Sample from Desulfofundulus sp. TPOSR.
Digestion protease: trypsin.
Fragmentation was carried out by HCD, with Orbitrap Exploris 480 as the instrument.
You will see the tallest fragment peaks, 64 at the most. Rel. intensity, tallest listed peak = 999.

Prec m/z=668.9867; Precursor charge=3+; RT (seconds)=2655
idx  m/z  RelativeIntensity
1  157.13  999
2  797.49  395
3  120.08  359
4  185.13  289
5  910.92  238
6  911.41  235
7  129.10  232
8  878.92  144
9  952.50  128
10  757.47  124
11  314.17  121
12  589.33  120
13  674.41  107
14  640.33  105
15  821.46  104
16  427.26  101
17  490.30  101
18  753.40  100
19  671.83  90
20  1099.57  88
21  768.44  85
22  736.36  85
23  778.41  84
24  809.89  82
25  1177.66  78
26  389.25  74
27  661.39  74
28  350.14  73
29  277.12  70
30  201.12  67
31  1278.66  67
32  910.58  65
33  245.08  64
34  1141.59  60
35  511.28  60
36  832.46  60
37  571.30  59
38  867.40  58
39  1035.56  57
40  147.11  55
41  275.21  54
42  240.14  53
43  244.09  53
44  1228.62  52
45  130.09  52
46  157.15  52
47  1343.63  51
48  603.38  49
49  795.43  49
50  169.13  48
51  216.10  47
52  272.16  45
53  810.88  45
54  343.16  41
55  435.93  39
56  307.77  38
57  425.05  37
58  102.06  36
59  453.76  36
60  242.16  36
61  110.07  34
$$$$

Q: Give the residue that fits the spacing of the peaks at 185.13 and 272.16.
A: Difference 87.03, in line with serine (S) (residue mass 87.03).

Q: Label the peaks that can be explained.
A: 147.11 = y1, 275.21 = y2, 389.25 = y3, 490.30 = y4, 603.38 = y5, 821.46 = y7, 952.50 = y8, 1099.57 = y9, 1228.62 = y10, 671.83 = y11 2+, 736.36 = y12 2+, 809.89 = y13 2+, 867.40 = y14 2+, 910.92 = y15 2+, 185.13 = b2, 272.16 = b3, 129.10 = y1-H2O, 130.09 = y1-NH3, 1035.56 = y9-CH4SO, 1278.66 = y11-CH4SO, 878.92 = y15-CH4SO 2+, 157.13 = a2, 201.12 = internal-IS, 216.10 = internal-TN, 244.09 = internal-EN, 277.12 = internal-FE, 350.14 = internal-SDF, 102.06 = immonium E, 120.08 = immonium F

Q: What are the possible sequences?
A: AISDFENEFMM[+15.9949]ALTNKK, probability 95%

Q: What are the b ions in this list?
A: b2 and b3.

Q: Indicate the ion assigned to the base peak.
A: m/z 157.13 is identified as a2, representing the first 2 residues (AI), charge 1+, minus CO.